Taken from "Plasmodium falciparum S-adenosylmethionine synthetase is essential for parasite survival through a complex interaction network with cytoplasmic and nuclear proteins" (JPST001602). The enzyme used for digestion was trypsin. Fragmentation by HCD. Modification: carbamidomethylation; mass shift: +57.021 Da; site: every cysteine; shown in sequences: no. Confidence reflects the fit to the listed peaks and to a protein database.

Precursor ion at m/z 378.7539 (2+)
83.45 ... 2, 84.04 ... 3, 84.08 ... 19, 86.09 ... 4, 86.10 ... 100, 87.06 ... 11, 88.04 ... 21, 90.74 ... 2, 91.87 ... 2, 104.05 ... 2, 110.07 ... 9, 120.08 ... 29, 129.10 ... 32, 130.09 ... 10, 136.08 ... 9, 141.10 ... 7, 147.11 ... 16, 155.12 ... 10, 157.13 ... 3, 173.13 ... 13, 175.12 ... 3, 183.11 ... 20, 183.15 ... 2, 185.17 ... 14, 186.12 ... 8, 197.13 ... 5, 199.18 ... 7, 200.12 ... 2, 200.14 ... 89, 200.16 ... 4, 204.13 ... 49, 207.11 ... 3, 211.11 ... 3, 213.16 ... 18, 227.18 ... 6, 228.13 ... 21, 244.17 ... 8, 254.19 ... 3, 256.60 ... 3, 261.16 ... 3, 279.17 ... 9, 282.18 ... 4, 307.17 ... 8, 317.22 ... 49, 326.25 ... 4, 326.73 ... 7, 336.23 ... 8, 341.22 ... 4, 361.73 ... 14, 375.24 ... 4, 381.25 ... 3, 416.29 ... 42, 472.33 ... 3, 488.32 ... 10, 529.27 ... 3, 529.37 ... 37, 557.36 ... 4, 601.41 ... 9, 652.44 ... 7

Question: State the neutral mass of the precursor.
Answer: The expression (m/z − 1.00728) × 2 evaluates to 755.493 Da.

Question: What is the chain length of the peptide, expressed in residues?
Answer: Residues: 7.

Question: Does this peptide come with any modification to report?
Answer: No.

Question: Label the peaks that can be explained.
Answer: y1 +K 147.11, y2 +G 204.13, y3 +L 317.22, y4 +V 416.29, y5 +I 529.37, b2 +NL 228.13, b3 +I 341.22, y1-H2O 129.10, y1-NH3 130.09, y2-H2O 186.12, b2-NH3 211.11, a1 87.06, a2 200.14, internal IV-CO 185.17, internal LI-CO 199.18, internal IV 213.16, internal LI 227.18, internal LIV 326.25, imm. K-NH3 84.08, imm. L/I 86.10

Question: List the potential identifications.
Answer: NLIVLGK (confidence 98%)

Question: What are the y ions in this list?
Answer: y1, y2, y3, y4 and y5.